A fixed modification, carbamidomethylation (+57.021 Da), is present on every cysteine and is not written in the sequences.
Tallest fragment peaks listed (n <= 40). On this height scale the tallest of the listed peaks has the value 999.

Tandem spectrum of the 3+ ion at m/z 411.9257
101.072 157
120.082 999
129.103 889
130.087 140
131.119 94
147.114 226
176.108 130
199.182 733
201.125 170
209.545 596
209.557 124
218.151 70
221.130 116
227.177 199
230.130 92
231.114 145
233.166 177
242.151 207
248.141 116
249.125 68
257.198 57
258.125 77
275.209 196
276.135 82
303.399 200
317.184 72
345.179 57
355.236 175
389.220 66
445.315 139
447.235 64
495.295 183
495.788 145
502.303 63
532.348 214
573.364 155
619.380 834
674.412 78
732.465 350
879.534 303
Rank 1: LLQFISSGLKK
Posterior probability: 99%
Measured neutral mass: 1232.755 Da
Order not shown by the fragments: G8-L9
Peak identities:
  120.082 immonium F
  129.103 y_1-H2O
  619.380 y_6
  199.182 a_2
  732.465 y_7
  879.534 y_8
  147.114 y_1
  532.348 y_5
  242.151 int. LQ
  227.177 b_2
  275.209 y_2
  495.295 y_9-H2O++
  355.236 b_3
  201.125 int. IS
  101.072 immonium Q
  495.788 y_9-NH3++
  130.087 y_1-NH3
  445.315 y_4
  248.141 int. QF-CO
  276.135 int. QF
  389.220 int. LQF
  502.303 b_4
  257.198 y_2-H2O
  345.179 int. ISSG

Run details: Organism: Drosophila melanogaster. Digestion of the proteins employed trypsin. Fragmentation: HCD.